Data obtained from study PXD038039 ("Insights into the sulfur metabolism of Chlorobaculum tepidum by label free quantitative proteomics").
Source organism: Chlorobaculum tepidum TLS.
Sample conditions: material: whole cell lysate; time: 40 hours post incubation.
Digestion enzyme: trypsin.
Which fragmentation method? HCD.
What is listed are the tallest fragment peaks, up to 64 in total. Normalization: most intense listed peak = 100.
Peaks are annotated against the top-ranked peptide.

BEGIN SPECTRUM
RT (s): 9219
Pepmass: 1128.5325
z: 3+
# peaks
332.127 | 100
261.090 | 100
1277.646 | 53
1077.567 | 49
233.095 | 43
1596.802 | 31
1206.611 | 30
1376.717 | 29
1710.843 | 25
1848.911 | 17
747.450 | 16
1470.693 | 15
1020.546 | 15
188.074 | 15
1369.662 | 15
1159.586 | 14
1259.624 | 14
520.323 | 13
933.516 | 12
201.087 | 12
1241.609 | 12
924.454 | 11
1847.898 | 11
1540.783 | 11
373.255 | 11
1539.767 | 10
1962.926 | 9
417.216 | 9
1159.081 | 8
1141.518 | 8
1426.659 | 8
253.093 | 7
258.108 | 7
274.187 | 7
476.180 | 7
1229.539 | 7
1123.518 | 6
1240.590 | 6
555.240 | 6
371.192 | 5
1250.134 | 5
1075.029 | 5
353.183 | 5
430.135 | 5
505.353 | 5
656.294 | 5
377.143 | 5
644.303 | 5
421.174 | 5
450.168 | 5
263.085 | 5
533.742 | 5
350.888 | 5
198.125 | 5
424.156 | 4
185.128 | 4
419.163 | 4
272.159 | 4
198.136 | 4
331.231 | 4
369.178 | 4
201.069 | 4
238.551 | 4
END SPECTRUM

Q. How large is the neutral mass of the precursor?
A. Multiplying (m/z − 1.00728) by 3 gives a neutral mass of 3382.576 Da.

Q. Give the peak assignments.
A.
185.128	internal AL
201.087	internal EA
233.095	a2
253.093	internal DH
258.108	internal AEG
261.090	b2
272.159	internal ALS
274.187	y2
332.127	b3
371.192	internal AEGL
373.255	y3
421.174	internal GYAE
424.156	internal DHNG
520.323	y4
747.450	y6
924.454	y17(2+)
933.516	y8
1020.546	y9
1077.567	y10
1159.081	y22(2+)
1159.586	y22(2+) 13C
1206.611	y11
1277.646	y12
1376.717	y13
1539.767	y14
1540.783	y14 13C
1596.802	y15
1710.843	y16
1847.898	y17
1848.911	y17 13C
1962.926	y18

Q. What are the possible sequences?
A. MEALSDGYAEGLALDHNGYVAEGSGENIFVVR
Confidence in the match: secure, 99%
Also possible: none

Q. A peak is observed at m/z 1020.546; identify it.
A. m/z 1020.546 is due to y9, that is, the last 9 residues (SGENIFVVR), charge 1+.

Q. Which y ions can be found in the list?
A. y2, y3, y4, y6, y8, y9, y10, y11, y12, y13, y14, y15, y16, y17, y18 and y22.

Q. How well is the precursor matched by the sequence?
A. Using the theoretical m/z of 1128.5331, one obtains an error of -0.6 ppm.

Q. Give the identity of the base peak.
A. mz=332.127; ion=b3; description=the first 3 residues (MEA), charge 1+